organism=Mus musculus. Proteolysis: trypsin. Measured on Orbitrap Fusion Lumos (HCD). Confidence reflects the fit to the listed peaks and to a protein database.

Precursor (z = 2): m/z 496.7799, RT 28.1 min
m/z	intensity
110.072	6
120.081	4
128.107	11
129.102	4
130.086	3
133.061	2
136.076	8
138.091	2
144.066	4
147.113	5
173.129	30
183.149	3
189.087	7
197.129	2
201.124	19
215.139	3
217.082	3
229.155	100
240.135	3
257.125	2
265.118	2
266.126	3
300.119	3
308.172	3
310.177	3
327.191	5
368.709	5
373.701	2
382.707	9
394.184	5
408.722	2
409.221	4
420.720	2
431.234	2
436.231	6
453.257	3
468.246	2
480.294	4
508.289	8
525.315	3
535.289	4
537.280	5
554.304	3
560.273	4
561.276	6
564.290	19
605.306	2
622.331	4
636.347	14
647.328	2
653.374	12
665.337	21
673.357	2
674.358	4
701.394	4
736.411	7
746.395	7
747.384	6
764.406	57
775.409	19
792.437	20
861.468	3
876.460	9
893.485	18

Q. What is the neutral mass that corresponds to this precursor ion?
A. That works out to 991.545 Da: (m/z − 1.00728) × 2.

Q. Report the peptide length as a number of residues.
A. The peptide is 9 residues long.

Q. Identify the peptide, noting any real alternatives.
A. VTGLHQQPL, probability 0.99

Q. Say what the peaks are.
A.
  229.155 y2
  622.331 y5
  792.437 y7
  893.485 y8
  201.124 b2
  508.289 b5
  636.347 b6
  764.406 b7
  382.707 b7 2+
  431.234 b8 2+
  468.246 y4-NH3
  605.306 y5-NH3
  775.409 y7-NH3
  876.460 y8-NH3
  240.135 b3-H2O
  746.395 b7-H2O
  747.384 b7-NH3
  373.701 b7-H2O 2+
  173.129 a2
  480.294 a5
  736.411 a7
  257.125 int. QQ
  266.126 int. HQ
  308.172 int. GLH
  394.184 int. HQQ
  409.221 int. TGLH
  436.231 int. GLHQ
  110.072 H immonium